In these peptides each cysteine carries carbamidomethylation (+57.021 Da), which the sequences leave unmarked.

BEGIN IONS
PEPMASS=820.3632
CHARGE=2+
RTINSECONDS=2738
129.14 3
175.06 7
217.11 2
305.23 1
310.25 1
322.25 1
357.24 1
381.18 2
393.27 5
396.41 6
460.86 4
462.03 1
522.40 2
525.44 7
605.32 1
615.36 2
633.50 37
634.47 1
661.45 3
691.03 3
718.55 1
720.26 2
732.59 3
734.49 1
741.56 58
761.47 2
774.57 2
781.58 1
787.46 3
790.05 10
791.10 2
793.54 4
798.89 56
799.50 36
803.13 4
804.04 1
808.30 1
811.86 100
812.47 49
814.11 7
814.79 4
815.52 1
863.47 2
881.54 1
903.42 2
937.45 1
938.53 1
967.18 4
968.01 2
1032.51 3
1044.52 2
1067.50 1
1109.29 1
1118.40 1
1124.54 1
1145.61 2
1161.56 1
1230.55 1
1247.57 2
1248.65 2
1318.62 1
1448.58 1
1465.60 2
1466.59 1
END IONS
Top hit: [+43.0058]-DTDSEEEIREAFR
Est. probability: 0.80
Observed mass: 1638.712 Da
Labelled peaks:
| m/z | ion |
|---|---|
| 741.56 | y12++ |
| 633.50 | y10++ |
| 525.44 | y8++ |
| 175.06 | y1+ |
| 396.41 | y6++ |
| 393.27 | y3+ |
| 460.86 | y7++ |
| 691.03 | y11++ |
| 1032.51 | y8-NH3+ |
| 661.45 | y5-NH3+ |
| 732.59 | y12-H2O++ |
| 903.42 | y7-NH3+ |
| 774.57 | y6-NH3+ |
| 1465.60 | b12+ |
| 522.40 | y4+ |
| 1248.65 | y10-NH3+ |
| 1466.59 | b12+ isotope |

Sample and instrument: Species: Mus musculus. Proteolysis: trypsin. Instrument and fragmentation method: Orbitrap Fusion ETD, HCD. MS2 resolution: low (0.5 m/z tolerance).